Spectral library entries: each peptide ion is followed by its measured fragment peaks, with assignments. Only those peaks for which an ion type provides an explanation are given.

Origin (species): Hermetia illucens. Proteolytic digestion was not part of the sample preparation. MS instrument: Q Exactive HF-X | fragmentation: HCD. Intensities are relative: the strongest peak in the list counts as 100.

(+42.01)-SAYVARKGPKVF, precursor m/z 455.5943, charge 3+
#1 102.055 | 27 "a1"
#2 120.081 | 25 "imm F"
#3 130.050 | 30 "b1"
#4 136.076 | 100 "imm Y"
#5 143.118 | 5 "VA-CO internal"
#6 155.081 | 5 "GP internal"
#7 166.086 | 22 "y1"
#8 171.113 | 6 "VA internal"
#9 183.076 | 24 "b2-H2O"
#10 201.087 | 3 "b2"
#11 207.113 | 35 "AY-CO internal"
#12 226.155 | 8 "PK internal"
#13 235.108 | 13 "AY internal"
#14 235.144 | 15 "YV-CO internal"
#15 263.138 | 4 "YV internal"
#16 265.155 | 11 "y2"
#17 364.151 | 4 "b3"
#18 382.243 | 4 "GPKV internal"
#19 388.901 | 4 "y10^3"
#20 501.316 | 47 "y9^2"
#21 547.324 | 4 "y5"
#22 582.847 | 28 "y10^2"
#23 618.369 | 18 "y11^2"
#24 902.550 | 5 "y8"
#25 1001.624 | 4 "y9"
Reliability: very strong, 99%

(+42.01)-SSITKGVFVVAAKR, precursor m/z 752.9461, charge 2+
#1 120.081 | 13 "imm F"
#2 130.050 | 6 "b1"
#3 173.128 | 15 "SI-CO internal"
#4 175.119 | 26 "y1"
#5 197.128 | 4 "IT-H2O internal"
#6 199.072 | 12 "b2-H2O"
#7 201.124 | 12 "SI internal"
#8 215.139 | 9 "IT internal"
#9 217.080 | 4 "b2"
#10 230.150 | 44 "TK internal"
#11 302.171 | 27 "a3"
#12 303.213 | 4 "y2"
#13 312.154 | 26 "b3-H2O"
#14 330.167 | 28 "b3"
#15 374.253 | 4 "y3"
#16 431.214 | 31 "b4"
#17 445.289 | 8 "y4"
#18 537.845 | 16 "y10^2"
#19 544.355 | 10 "y5"
#20 588.368 | 14 "y11^2"
#21 598.328 | 5 "b6-H2O"
#22 616.326 | 10 "b6"
#23 643.423 | 9 "y6"
#24 715.395 | 5 "b7"
#25 743.943 | 8 "precursor-H2O^2"
#26 744.435 | 7 "precursor-NH3^2"
#27 790.496 | 32 "y7"
#28 889.563 | 17 "y8"
#29 946.582 | 100 "y9"
#30 1074.676 | 29 "y10"
#31 1175.727 | 32 "y11"
Reliability: very strong, 99%

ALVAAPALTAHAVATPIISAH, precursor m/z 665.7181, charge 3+
#1 141.102 | 9 "AP-CO internal"
#2 143.118 | 15 "VA-CO internal"
#3 156.077 | 100 "y1"
#4 157.134 | 87 "a2"
#5 169.098 | 23 "AP internal"
#6 171.113 | 34 "VA internal"
#7 183.150 | 9 "PI-CO internal"
#8 185.129 | 86 "b2"
#9 209.103 | 10 "y2-H2O"
#10 211.144 | 17 "PI internal"
#11 214.118 | 15 "y4^2"
#12 227.115 | 22 "y2"
#13 240.134 | 8 "AAP internal"
#14 242.150 | 15 "VAA internal"
#15 282.182 | 17 "PAL internal"
#16 284.196 | 44 "b3"
#17 314.146 | 32 "y3"
#18 355.234 | 19 "b4"
#19 383.229 | 9 "PALT internal"
#20 427.229 | 17 "y4"
#21 558.816 | 7 "y11^2"
#22 591.327 | 8 "PALTAH internal"
#23 637.365 | 24 "y6"
#24 738.413 | 10 "y7"
#25 785.446 | 27 "y16^2"
#26 809.451 | 14 "y8"
#27 820.956 | 11 "y17^2"
#28 856.479 | 7 "y18^2"
#29 856.973 | 12 "y18^2+i"
#30 906.010 | 7 "y19^2"
#31 908.516 | 15 "y9"
#32 979.554 | 16 "y10"
#33 1116.628 | 17 "y11"
Reliability: very strong, 99%